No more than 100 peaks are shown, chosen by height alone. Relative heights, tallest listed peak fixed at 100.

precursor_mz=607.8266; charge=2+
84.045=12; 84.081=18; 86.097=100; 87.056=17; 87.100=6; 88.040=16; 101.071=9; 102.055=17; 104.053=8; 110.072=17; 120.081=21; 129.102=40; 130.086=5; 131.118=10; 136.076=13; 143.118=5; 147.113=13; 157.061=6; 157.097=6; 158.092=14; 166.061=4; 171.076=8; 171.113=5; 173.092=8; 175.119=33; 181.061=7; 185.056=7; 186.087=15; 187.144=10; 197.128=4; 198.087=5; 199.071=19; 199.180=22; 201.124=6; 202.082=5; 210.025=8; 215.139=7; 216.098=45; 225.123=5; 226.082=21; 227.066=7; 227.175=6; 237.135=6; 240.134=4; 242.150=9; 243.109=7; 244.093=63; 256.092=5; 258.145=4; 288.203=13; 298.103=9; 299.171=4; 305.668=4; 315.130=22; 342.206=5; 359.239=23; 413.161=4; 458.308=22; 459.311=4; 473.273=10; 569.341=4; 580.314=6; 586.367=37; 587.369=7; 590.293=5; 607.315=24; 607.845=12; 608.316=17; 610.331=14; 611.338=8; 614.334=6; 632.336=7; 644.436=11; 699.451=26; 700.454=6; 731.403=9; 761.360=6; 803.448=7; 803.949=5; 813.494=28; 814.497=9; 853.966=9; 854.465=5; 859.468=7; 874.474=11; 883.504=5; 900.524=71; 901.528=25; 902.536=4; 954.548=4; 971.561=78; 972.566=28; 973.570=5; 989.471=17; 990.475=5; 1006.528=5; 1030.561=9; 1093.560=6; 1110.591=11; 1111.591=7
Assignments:
175.119 y1 +R
288.203 y2 +I
359.239 y3 +A
458.308 y4 +V
586.367 y5 +Q
699.451 y6 +L
813.494 y7 +N
900.524 y8 +S
971.561 y9 +A
244.093 b2 +NE
315.130 b3 +A
158.092 y1-NH3
569.341 y5-NH3
883.504 y8-NH3
226.082 b2-H2O
227.066 b2-NH3
298.103 b3-NH3
87.056 a1
216.098 a2
143.118 int(VA-CO)
171.113 int(VA)
202.082 int(SN)
242.150 int(LQ)
299.171 int(QVA)
84.045 imm(E-H2O)
86.097 imm(L/I)
101.071 imm(Q)
102.055 imm(E)
87.100 imm(L/I) isotope
459.311 y4 isotope
587.369 y5 isotope
700.454 y6 isotope
814.497 y7 isotope
901.528 y8 isotope
902.536 y8 2nd isotope
972.566 y9 isotope
973.570 y9 2nd isotope
Putative peptide: NEASNLQVAIR
Assignment confidence: very high
Close rivals: -
Formula: C50H87N17O18; Calculated mass: 1213.6415 Da; Explained intensity: 57%; Cleavages seen: 9 of 10; Organism: Homo sapiens; Order not shown by the fragments: N1-E2

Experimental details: Organism: Homo sapiens. Sample details: material: lung tissue; clinical group: lung adenocarcinoma tumor; method: nanoLC-MS/MS, Q Exactive Plus, data-dependent, label-free. Tandem mass spectra were obtained by HCD.